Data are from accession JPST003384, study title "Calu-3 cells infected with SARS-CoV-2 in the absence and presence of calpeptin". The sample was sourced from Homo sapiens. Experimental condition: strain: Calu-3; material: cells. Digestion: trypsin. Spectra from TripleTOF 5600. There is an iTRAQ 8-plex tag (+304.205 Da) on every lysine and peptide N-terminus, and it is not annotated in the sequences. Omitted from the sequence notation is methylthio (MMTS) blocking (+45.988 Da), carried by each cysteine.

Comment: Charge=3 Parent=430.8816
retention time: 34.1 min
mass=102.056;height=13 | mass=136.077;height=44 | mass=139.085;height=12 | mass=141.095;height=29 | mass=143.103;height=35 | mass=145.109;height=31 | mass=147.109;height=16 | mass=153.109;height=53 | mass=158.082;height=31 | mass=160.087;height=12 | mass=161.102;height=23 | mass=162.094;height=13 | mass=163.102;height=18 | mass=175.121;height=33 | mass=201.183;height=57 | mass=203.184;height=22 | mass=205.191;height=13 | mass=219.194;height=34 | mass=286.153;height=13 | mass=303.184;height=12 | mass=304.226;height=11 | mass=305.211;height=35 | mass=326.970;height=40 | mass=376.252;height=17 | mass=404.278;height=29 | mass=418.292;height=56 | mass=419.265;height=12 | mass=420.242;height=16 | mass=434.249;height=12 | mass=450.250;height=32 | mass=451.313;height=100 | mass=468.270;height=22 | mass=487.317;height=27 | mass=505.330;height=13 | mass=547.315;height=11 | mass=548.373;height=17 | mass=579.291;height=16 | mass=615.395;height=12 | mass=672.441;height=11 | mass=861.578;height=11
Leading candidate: YDEEFQR (very high)
Elemental formula: C50[13C]7H83N14[15N]O19
Organism: Homo sapiens
Assignments: 102.056 is immonium E; 136.077 is immonium Y; 175.121 is y1; 286.153 is y2-NH3; 305.211 is whole tag; 450.250 is y3; 468.270 is b1; 579.291 is y4